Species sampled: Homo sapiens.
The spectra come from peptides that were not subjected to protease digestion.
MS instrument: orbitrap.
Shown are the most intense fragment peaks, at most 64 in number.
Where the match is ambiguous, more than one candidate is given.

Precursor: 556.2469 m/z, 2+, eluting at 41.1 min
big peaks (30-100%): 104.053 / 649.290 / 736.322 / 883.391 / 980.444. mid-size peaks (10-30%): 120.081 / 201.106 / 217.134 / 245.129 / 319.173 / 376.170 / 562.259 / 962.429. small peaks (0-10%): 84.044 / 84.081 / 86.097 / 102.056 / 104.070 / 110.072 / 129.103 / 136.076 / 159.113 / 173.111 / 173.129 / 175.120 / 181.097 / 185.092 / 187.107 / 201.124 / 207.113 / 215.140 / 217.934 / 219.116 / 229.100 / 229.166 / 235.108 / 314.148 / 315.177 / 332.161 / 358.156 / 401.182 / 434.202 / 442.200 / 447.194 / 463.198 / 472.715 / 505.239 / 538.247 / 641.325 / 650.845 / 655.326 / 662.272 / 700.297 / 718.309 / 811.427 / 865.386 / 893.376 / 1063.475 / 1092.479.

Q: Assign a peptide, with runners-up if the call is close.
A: MPFSSGADGSR (secure)

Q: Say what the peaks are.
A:
y1 +R 175.120
y3 +GS 319.173
y4 +D 434.202
y5 +A 505.239
y6 +G 562.259
y7 +S 649.290
y8 +S 736.322
y9 +F 883.391
y9++ 442.200
y10 +P 980.444
b2 +MP 229.100
b3 +F 376.170
b4 +S 463.198
y8-H2O 718.309
y9-H2O 865.386
y10-H2O 962.429
b3-H2O 358.156
a2 201.106
internal FS-CO 207.113
internal PF-CO 217.134
internal FS 235.108
internal PF 245.129
internal PFS-H2O 314.148
internal PFS 332.161
imm M 104.053
imm F 120.081

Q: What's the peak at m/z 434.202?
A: That's y4 at m/z 434.202, in other words the last 4 residues (DGSR), charge 1+.

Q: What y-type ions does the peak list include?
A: y1, y3, y4, y5, y6, y7, y8, y9 and y10.

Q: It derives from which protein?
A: Wolframin (WFS1, O76024), residues 781 to 791.

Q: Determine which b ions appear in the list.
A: b2, b3 and b4.